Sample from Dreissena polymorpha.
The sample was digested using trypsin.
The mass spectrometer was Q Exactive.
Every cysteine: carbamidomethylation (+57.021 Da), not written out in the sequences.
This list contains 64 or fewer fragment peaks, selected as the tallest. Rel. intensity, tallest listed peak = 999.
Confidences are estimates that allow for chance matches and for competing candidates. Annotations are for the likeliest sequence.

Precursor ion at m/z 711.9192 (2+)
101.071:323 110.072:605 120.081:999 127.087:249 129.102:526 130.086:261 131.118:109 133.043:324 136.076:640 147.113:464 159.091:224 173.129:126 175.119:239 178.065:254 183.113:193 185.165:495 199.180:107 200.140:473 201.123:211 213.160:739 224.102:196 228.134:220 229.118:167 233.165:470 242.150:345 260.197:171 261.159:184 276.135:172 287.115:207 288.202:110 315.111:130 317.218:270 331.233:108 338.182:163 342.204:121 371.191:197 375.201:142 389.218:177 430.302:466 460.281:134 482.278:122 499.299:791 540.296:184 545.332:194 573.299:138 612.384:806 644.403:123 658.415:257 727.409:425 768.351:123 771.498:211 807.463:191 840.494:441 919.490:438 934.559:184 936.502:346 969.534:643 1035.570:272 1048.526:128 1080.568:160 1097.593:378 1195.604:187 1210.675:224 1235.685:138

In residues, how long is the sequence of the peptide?
A total of 12 residues.

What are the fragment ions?
175.119 (y1), 288.202 (y2), 499.299 (y4), 612.384 (y5), 727.409 (y6), 840.494 (y7), 969.534 (y8), 1097.593 (y9), 1210.675 (y10), 213.160 (b2), 1080.568 (y9-NH3), 540.296 (y9-H2O++), 185.165 (a2), 342.204 (internal LDI), 371.191 (internal LQE), 101.071 (Q immonium)

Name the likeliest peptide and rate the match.
1. VLLQELDIPNLR (prob. 99%)

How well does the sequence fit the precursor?
Computed m/z 711.9194, giving -0.3 ppm error.

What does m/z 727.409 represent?
The m/z 727.409 peak is y6, meaning the last 6 residues (DIPNLR), charge 1+.

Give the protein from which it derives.
PCI domain-containing protein (DPMN_123545, A0A9D4GXN9), residues 113 to 124.